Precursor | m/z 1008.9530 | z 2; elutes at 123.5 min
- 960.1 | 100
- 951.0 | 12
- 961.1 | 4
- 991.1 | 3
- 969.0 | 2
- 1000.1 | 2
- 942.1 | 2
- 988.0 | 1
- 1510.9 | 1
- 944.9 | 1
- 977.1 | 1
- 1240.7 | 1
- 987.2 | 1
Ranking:
* [+229.1629]-GSLGGGFSSGGFSGGS[+79.9663]FSR (confidence 20%)
* [+229.1629]-GSLGGGFSSGGFS[+79.9663]GGSFSR (confidence 15%)
* [+229.1629]-GSLGGGFSSGGFSGGSFS[+79.9663]R (confidence 10%)
* another sequence or form (confidence 55%)
The doubt is over which residue is modified.
Annotation (top candidate):
- parent-H3PO4^2+, 960.1
- b16-H3PO4, 1510.9

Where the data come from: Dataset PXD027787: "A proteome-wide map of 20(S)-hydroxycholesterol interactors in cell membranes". Origin (species): Mus musculus. Biotinylated probe pulldowns from NIH3T3 cell lysates; on-bead reduction, alkylation and trypsin digestion; C18 stage-tip desalting; TMT6/TMT10 labelling or label-free; Orbitrap Eclipse with real-time search and Q Exactive HF. Recorded for this sample: strain: NIH3T3; material: cell lysate; extract: biotinylated 20(S)-hydroxycholesterol probe pulldown; method: TMT10plex labelling, real-time search. The peptides result from digestion with trypsin. How were the ions fragmented? By CID. Fragment masses are of low resolution, good to about 0.5 m/z.